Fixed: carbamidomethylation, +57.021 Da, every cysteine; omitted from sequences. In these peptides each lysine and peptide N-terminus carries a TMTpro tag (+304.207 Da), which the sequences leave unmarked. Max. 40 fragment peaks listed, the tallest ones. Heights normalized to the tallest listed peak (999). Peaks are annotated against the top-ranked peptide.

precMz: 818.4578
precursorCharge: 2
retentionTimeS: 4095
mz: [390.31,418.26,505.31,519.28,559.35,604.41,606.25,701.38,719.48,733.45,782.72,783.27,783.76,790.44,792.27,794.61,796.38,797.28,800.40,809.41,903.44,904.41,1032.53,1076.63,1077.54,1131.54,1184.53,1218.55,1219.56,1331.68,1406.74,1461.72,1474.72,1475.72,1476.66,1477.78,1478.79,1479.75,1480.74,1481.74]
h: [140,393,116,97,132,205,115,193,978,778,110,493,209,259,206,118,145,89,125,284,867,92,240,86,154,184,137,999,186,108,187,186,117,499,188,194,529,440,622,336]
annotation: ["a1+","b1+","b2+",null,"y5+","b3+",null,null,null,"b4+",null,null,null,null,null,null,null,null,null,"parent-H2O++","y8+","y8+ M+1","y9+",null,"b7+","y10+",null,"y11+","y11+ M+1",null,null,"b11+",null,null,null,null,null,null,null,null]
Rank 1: ISVEPCSVTAIR (prob. 99%)
Modifications: only the fixed ones
Formula: C64[13C]7H123N17[15N]2O22S
Calculated monoisotopic mass: 1634.8986 Da
Precursor mass error: +1.5 ppm
Cleavages seen: 6 of 11
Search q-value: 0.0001
From protein: Phosphatase (KY5_1499c, A0A291Q4U6)
Protein positions: 177-188
Observed mass: 1634.901 Da

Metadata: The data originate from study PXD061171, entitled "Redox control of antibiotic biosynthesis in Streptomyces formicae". The specimen is from Streptomyces formicae. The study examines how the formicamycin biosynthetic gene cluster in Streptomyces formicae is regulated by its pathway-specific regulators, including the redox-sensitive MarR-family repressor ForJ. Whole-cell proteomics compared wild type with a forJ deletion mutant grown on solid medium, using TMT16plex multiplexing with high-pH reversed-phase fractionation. Experimental condition: material: whole-cell biomass; medium: SFM agar; time: 5 days growth. The protease here was trypsin. Note that the data were acquired on Orbitrap Eclipse with CID fragmentation. Fragment tolerance: 0.5 m/z.